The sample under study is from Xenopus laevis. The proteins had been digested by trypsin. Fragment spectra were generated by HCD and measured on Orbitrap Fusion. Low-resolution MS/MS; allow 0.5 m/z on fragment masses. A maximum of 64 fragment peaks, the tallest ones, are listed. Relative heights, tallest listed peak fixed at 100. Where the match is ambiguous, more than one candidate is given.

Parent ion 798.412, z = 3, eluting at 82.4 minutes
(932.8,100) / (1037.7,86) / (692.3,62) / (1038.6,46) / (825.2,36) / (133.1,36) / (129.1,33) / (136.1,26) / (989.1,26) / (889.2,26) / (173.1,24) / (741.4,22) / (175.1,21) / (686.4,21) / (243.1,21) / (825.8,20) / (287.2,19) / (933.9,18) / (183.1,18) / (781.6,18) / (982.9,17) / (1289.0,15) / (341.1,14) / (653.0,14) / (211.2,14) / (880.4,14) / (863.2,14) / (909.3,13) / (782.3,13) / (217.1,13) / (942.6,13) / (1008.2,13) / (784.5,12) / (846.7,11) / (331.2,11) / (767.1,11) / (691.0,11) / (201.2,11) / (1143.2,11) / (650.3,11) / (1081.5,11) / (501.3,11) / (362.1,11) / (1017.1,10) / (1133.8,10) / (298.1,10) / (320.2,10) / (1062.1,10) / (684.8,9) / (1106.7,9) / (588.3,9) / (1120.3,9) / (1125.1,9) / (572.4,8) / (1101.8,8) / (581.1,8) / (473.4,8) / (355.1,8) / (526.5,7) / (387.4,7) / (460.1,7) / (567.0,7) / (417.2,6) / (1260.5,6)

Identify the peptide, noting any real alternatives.
  TAFPLSQSQEPDVFLRAPFSR | 99%

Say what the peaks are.
- y1+, 175.1
- y7+, 846.7
- y11++, 653.0
- y13++, 781.6
- y14++, 825.2
- y15++, 889.2
- y16++, 932.8
- y17++, 989.1
- y18++, 1037.7
- y18+++, 692.3
- y19+++, 741.4
- b2+, 173.1
- b3+, 320.2
- b4+, 417.2
- b16++, 909.3